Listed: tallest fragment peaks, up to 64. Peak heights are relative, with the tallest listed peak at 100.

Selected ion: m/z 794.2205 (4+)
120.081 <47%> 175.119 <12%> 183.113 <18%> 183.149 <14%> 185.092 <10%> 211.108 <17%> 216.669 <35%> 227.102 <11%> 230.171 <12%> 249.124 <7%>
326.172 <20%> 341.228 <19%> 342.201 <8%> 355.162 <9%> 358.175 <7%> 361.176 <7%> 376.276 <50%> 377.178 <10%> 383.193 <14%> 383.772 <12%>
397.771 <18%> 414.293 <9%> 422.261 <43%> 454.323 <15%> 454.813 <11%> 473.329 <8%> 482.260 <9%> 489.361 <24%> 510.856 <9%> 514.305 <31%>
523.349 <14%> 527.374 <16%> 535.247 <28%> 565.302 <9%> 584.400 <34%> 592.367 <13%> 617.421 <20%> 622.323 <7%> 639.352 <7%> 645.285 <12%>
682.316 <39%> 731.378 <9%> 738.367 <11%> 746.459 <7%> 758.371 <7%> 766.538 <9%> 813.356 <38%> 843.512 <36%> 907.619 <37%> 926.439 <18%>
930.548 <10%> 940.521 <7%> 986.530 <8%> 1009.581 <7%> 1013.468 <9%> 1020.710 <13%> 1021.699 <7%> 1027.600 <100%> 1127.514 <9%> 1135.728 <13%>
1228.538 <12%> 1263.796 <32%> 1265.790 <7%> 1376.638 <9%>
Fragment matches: 185.092 -> int(PS), 227.102 -> int(PE), 230.171 -> cleaved tag, 326.172 -> int(PLD), 342.201 -> int(LLD), 355.162 -> int(PEQ), 376.276 -> y1, 383.193 -> int(PLDG), 414.293 -> b2, 422.261 -> y5^2, 482.260 -> int(PLDGV), 489.361 -> y2, 514.305 -> y7^2, 527.374 -> b3, 584.400 -> b4, 617.421 -> y3, 746.459 -> y4, 843.512 -> y5, 907.619 -> b7, 930.548 -> y6, 1009.581 -> y7-H2O, 1020.710 -> b8, 1027.600 -> y7, 1135.728 -> b9, 1263.796 -> b10
Candidate sequences:
* [TMT6plex]-AILGPILLDQPLDGVTTSLPSPEQLK[TMT6plex] (confident)
Modified residues: a TMT 6/10/11-plex tag on the N-terminus and a TMT 6/10/11-plex tag on K26
Precursor error: +5.2 ppm
Bonds covered: 14 of 25
Taxon: Rattus norvegicus
Order not fixed by the main ion series: A1-I2, P5-L7, P11-L19

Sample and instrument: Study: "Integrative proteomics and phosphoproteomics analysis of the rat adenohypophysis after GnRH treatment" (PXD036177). Source organism: Rattus norvegicus. Conditions of this sample: material: adenohypophysis; multiplexed conditions: negative control and GnRH (gonadorelin) treated. Digestion: trypsin. How were the spectra acquired? On Q Exactive HF, using HCD.